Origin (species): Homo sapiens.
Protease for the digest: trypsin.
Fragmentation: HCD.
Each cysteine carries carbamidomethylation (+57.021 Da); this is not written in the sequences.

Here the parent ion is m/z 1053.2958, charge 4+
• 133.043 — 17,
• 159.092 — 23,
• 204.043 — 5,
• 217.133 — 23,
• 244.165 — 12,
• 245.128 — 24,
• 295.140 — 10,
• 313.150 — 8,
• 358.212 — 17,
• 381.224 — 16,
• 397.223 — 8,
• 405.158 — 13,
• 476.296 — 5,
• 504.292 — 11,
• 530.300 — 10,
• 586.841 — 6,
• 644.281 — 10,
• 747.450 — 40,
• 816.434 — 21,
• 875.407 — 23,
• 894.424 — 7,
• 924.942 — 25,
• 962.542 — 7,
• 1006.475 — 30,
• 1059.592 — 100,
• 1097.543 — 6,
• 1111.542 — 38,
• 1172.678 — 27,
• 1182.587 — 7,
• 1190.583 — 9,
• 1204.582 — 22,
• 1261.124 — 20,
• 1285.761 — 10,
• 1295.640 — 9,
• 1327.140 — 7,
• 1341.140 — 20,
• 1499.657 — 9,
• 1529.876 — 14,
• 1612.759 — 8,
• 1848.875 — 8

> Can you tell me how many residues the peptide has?
Residue count: 35.

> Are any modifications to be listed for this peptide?
Yes. The peptide carries the following: carbamylation on the N-terminus.

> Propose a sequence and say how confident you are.
(+43.01)-CLQQALHTFQNDIHVYPIWLCPFILPSQPGLVHPK [high]

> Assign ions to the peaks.
* 244.17 = y2
* 381.22 = y3
* 747.45 = y7
* 962.54 = y9
* 1059.59 = y10
* 530.30 = y10^2
* 1172.68 = y11
* 586.84 = y11^2
* 1285.76 = y12
* 1529.88 = y14
* 204.04 = b1
* 644.28 = b5
* 894.42 = b7
* 1499.66 = b12
* 1612.76 = b13
* 875.41 = b14^2
* 1848.88 = b15
* 924.94 = b15^2
* 1006.48 = b16^2
* 1111.54 = b18^2
* 1204.58 = b19^2
* 1261.12 = b20^2
* 1341.14 = b21^2
* 217.13 = internal PF-CO
* 245.13 = internal PF
* 295.14 = internal PSQ-H2O
* 313.15 = internal PSQ
* 358.21 = internal PFI
* 397.22 = internal PIW
* 405.16 = internal CPF
* 504.29 = internal PGLVH
* 133.04 = Imm-C(cam)
* 159.09 = Imm-W

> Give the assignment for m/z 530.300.
m/z 530.300 is due to y10^2, that is, the last 10 residues (PSQPGLVHPK), charge 2+.

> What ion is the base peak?
m/z 1059.592, ion y10, the last 10 residues (PSQPGLVHPK), charge 1+.